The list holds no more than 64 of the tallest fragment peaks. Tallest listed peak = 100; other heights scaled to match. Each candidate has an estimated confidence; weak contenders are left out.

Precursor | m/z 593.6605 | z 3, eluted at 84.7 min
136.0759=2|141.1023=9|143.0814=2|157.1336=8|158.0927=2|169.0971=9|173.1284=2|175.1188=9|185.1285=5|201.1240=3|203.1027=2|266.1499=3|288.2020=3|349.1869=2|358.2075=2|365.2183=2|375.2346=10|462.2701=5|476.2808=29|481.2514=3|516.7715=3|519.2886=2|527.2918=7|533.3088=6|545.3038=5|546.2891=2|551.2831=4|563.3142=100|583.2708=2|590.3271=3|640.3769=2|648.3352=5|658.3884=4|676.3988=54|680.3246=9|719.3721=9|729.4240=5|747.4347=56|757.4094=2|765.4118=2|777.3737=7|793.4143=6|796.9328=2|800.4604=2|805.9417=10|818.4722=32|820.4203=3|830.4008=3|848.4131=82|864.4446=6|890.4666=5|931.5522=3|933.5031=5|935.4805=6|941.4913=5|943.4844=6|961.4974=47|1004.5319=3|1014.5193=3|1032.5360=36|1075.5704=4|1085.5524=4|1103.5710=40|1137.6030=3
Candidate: APPPGLGEELAALSTSLR - 99%
Molecular formula: C78H131N21O26
Matched intensity: 89%
From protein: Glycoside hydrolase family 125 protein (SMACR_07631, A0A8S8ZT88)
Protein positions: 361-378
Matched peaks: a2 = 141.1023, internal AA = 143.0814, internal LA-CO = 157.1336, y1-NH3 = 158.0927, b2 = 169.0971, internal LS-CO = 173.1284, y1 = 175.1188, internal LA = 185.1285, internal LS = 201.1240, b3 = 266.1499, y2 = 288.2020, internal PPPG = 349.1869, y3-NH3 = 358.2075, y7-H2O++ = 365.2183, y3 = 375.2346, internal PPPGL = 462.2701, y4 = 476.2808, internal PPPGLG = 519.2886, b6 = 533.3088, y5-H2O = 545.3038, y5-NH3 = 546.2891, internal PPGLGE = 551.2831, y5 = 563.3142, internal PGLGEE = 583.2708, b7 = 590.3271, y6-H2O = 658.3884, y6 = 676.3988, b8 = 719.3721, y7-H2O = 729.4240, y7 = 747.4347, y15++ = 757.4094, y16-H2O++ = 796.9328, y8-H2O = 800.4604, y16++ = 805.9417, y8 = 818.4722, a9 = 820.4203, b9-H2O = 830.4008, b9 = 848.4131, y9 = 931.5522, a10 = 933.5031, b10-H2O = 943.4844, b10 = 961.4974, b11-H2O = 1014.5193, b11 = 1032.5360, a12 = 1075.5704, b12-H2O = 1085.5524, b12 = 1103.5710

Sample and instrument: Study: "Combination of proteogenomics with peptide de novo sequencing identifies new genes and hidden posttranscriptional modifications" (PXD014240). The analysed material came from Sordaria macrospora. The sample: strain: R19027 (wild type); genotype: wild type; genome: PRJNA391581; material: mycelium; time: 7 days; medium: BMM liquid medium; method: trypsin digestion, pH 8. For digestion, trypsin was used.